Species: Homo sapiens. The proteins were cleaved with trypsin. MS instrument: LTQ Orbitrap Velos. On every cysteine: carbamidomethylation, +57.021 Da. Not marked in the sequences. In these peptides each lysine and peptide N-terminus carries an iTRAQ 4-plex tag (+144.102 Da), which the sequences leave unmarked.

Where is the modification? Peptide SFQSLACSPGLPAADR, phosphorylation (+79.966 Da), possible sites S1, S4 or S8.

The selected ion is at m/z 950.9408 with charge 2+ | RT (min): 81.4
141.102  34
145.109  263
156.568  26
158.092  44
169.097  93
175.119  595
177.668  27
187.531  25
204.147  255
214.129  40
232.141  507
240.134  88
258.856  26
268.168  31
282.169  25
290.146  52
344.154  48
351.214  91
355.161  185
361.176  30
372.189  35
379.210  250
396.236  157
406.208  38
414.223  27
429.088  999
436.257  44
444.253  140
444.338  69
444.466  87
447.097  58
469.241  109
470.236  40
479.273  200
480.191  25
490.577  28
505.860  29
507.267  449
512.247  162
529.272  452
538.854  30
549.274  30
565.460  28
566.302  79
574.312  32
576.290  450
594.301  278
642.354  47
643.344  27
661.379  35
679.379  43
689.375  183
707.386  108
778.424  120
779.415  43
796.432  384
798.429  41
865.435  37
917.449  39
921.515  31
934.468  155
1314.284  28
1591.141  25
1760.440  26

The peptide is SFQSLACS(+79.97)PGLPAADR, with the modification on S8. S8, not S4, is consistent with b4 at 594.301 and b5 at 707.386. b1 at 232.141, b3 at 507.267 and b4 at 594.301 can be explained by S8 but not by S1.

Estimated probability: 99%
Identified fragments: y1 at 175.119, y2 at 290.146, y5 at 529.272, y6 at 642.354, y8 at 796.432, b1 at 232.141, b2 at 379.210, b3 at 507.267, b4 at 594.301, b5 at 707.386, b6 at 778.424, y1-NH3 at 158.092, y3-NH3 at 344.154, y5-NH3 at 512.247, b4-H2O at 576.290, b5-H2O at 689.375, a1 at 204.147, a2 at 351.214, a3 at 479.273, a4 at 566.302, int. PA-CO at 141.102, int. PA at 169.097, int. PAA at 240.134, int. PGL at 268.168, int. PAAD at 355.161, int. PGLPA at 436.257, intact tag at 145.109, b6 13C at 779.415